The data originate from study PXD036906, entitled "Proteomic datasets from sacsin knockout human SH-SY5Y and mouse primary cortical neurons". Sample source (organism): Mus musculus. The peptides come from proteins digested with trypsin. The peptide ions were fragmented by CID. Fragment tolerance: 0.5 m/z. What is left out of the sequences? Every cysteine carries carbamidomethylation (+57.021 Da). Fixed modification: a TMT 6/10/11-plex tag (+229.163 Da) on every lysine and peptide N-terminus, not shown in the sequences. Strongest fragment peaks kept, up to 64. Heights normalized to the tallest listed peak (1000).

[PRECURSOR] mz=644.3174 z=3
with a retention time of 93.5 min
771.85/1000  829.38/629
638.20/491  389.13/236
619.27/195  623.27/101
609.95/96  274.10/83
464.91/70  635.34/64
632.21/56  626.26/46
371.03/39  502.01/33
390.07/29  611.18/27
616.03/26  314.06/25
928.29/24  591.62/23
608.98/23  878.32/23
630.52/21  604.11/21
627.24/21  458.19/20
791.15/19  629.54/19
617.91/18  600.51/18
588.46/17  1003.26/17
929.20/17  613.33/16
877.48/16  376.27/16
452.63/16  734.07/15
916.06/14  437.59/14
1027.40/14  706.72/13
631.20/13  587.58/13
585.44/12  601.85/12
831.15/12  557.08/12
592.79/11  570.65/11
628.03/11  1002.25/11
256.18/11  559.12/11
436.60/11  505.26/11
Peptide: FWEVISDEHGIDPTG
Confidence in the match: secure
Other contenders: none
Mods: only the fixed ones
Elemental formula: C85[13C]4H128N19[15N]O28
Precursor mass error: -0.4 ppm
Matched intensity: 66%
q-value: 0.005
Observed mass: 1929.930 Da
Specificity: one end was not made by the enzyme
Assigned peaks:
* 771.85 = b11++
* 829.38 = b12++
* 638.20 = precursor-H2O+++
* 389.13 = y4+
* 274.10 = y3+
* 371.03 = y4-H2O+
* 390.07 = y4+ isotope
* 928.29 = b14++